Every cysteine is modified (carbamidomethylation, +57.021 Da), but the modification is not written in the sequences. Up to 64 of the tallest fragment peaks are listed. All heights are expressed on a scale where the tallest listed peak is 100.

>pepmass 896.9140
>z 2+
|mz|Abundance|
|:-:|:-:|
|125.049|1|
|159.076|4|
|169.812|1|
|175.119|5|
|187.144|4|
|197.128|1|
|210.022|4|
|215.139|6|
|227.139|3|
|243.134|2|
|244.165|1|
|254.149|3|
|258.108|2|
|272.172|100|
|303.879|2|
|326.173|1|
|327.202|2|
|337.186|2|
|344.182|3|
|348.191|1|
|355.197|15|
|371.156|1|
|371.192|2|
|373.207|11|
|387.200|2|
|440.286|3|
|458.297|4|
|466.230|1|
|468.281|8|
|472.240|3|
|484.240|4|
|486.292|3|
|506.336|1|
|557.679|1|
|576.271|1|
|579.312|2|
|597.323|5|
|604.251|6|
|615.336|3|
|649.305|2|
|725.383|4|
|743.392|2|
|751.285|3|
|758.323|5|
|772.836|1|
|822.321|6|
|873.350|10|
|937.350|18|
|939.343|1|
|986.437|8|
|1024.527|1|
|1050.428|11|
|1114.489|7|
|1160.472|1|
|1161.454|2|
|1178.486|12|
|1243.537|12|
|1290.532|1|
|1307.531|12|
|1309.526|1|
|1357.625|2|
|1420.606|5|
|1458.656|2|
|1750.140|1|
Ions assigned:
mz,ion
175.12,y(1) +R
272.17,y(2) +P
387.20,y(3) +D
604.25,y(5) +GC
751.29,y(6) +M(ox)
822.32,y(7) +A
937.35,y(8) +D
1050.43,y(9) +I
1178.49,y(10) +Q
1307.53,y(11) +E
1420.61,y(12) +L
159.08,b(2) +TG
373.21,b(4) +LT
486.29,b(5) +L
615.34,b(6) +E
743.39,b(7) +Q
758.32,y(7)-CH4SO
873.35,y(8)-CH4SO
986.44,y(9)-CH4SO
1114.49,y(10)-CH4SO
1160.47,y(10)-H2O
1161.45,y(10)-NH3
1243.54,y(11)-CH4SO
254.15,b(3)-H2O
355.20,b(4)-H2O
468.28,b(5)-H2O
597.32,b(6)-H2O
725.38,b(7)-H2O
1024.53,b(10)-H2O
244.17,a(3)
458.30,a(5)
187.14,internal LT-CO
197.13,internal LT-H2O
215.14,internal LT
243.13,internal LE
258.11,internal EQ
326.17,internal TLE-H2O
344.18,internal TLE
371.19,internal LEQ
472.24,internal TLEQ
Proposed sequence: TGLTLEQIDAM(ox)GCDPR, probability 99%
Modified residues: oxidation on M11
Calculated mass: 1791.8131 Da
Precursor error: +0.2 ppm
Intensity explained: 88%
Bonds covered: 12 of 15
Organism: Candidatus Nitrosocaldus
Precursor neutral mass: 1791.813 Da

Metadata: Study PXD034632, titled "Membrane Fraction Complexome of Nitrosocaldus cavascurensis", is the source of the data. Species: Candidatus Nitrosocaldus cavascurensis. Recorded for this sample: material: cell membrane fraction; medium: freshwater medium with 1 mM ammonium chloride and 1 mM pyruvate; setting: bioreactor batch culture at 68 °C, pH 7.0; extract: n-dodecyl-beta-D-maltoside solubilized membrane proteins, blue-native PAGE gel bands. The sample was digested using trypsin. The experiment used Q Exactive HF as its mass spectrometer. Fragment m/z values are singly charged equivalents where a charge could be assigned, and as recorded otherwise.